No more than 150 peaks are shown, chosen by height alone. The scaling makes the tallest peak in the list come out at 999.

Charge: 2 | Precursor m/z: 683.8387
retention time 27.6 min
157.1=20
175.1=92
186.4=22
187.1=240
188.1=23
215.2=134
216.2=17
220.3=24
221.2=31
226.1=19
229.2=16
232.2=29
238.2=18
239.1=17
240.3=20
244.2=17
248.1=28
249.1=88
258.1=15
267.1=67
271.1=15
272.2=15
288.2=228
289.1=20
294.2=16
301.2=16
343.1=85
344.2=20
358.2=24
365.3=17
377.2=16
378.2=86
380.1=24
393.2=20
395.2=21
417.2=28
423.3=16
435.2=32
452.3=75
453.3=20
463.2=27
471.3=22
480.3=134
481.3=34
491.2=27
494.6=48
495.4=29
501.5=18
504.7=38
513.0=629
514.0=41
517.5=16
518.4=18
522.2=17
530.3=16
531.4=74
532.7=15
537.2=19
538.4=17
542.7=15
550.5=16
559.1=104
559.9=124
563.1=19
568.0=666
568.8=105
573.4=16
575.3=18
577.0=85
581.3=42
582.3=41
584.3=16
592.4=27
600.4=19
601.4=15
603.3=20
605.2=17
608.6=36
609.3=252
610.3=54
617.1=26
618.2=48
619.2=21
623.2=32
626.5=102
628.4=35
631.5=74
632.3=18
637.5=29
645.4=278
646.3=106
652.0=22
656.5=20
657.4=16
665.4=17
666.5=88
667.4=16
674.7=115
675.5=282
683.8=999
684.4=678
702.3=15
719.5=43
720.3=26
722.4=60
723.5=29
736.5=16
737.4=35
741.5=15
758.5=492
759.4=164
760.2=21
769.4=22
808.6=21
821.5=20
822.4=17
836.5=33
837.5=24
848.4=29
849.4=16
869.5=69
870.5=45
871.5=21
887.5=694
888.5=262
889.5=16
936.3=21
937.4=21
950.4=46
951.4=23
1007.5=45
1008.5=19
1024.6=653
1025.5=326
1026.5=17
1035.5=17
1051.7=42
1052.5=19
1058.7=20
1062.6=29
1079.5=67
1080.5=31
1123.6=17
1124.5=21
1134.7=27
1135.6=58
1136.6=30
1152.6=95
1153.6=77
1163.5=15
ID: DVQHEINNEIR
Confidence in the match: 99%
Molecular formula: C56H91N19O21
Calculated mass: 1365.6637 Da
Error: -0.6 ppm
Backbone bonds with an ion: 10 of 10
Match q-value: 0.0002
Measured neutral mass: 1365.663 Da
Residues the ladder does not order: none
Annotation: y7 887.5; y8 1024.6; y8(2+) 513.0; y6 758.5; y8 13C 1025.5; y5 645.4; y7 13C 888.5; b5 609.3; a2 187.1; y2 288.2; y6 13C 759.4; b2 215.2; b4 480.3; p-18(2+) 674.7; y5 13C 646.3; y10(2+) 626.5; y9 1152.6; y1 175.1; b3 343.1; y9(2+) 577.0; y9 13C 1153.6; a4 452.3; y4 531.4; y7-18 869.5; b9 1079.5; b6 722.4; y9-17 1135.6; b5 13C 610.3; b8 950.4; y8-17 1007.5; y5-17 628.4; b4 13C 481.3; b7 836.5; b9 13C 1080.5; y9-17 13C 1136.6; b6 13C 723.5; y3 417.2; b4-17 463.2; b8 13C 951.4; y8-17 13C 1008.5

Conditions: Sample conditions: organism: enrichment culture (Acetobacterium wieringae and Comamonas sp.); material: cells; medium: H2/bicarbonate minimal medium; treatment: no isoprene; time: 10 days. The digestion used trypsin. Instrument and fragmentation method: Orbitrap Fusion Lumos, HCD. The fragment scans are low resolution (about ±0.5 m/z).